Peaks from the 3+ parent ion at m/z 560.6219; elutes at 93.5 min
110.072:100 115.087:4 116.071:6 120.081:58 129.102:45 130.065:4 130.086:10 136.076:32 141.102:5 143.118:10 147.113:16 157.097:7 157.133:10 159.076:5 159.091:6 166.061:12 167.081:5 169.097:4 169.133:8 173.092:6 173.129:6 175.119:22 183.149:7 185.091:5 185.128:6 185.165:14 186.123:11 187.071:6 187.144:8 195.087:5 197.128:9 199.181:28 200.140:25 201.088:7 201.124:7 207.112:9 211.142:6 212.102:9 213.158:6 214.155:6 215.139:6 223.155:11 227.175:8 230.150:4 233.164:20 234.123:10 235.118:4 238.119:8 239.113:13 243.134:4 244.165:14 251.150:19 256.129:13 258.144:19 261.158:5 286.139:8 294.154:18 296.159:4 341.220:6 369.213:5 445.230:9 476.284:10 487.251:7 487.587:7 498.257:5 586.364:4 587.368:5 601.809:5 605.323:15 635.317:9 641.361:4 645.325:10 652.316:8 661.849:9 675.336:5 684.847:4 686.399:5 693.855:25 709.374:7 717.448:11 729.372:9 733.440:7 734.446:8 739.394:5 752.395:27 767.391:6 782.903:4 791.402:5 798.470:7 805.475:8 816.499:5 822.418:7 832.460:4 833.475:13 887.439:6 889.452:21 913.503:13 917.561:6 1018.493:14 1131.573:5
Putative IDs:
1. [+43.0058]-LHPSALEHFETSLR - 85%
2. none of these - 15%
Mods: carbamylation on the N-terminus
Chemical formula: C74H114N22O23
Precursor mass error: +0.7 ppm
Bond coverage: 11 of 13
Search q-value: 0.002
Residues whose order the peaks leave open: T11-L13
What each peak is:
- 175.119: y1
- 476.284: y4
- 605.323: y5
- 752.395: y6
- 889.452: y7
- 445.230: y7(2+)
- 1018.493: y8
- 1131.573: y9
- 601.809: y10(2+)
- 645.325: y11(2+)
- 693.855: y12(2+)
- 157.097: b1
- 294.154: b2
- 791.402: b7
- 684.847: y12-H2O(2+)
- 129.102: a1
- 238.119: internal-PSA-H2O
- 256.129: internal-PSA
- 369.213: internal-PSAL
- 498.257: internal-PSALE
- 635.317: internal-PSALEH
- 110.072: immonium H
- 120.081: immonium F

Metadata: The sample under study is from Tenebrio molitor. Sample details: material: ovary; time: 1 days post-eclosion. Cleavage enzyme: trypsin. Fragment spectra were generated by HCD and measured on Q Exactive HF.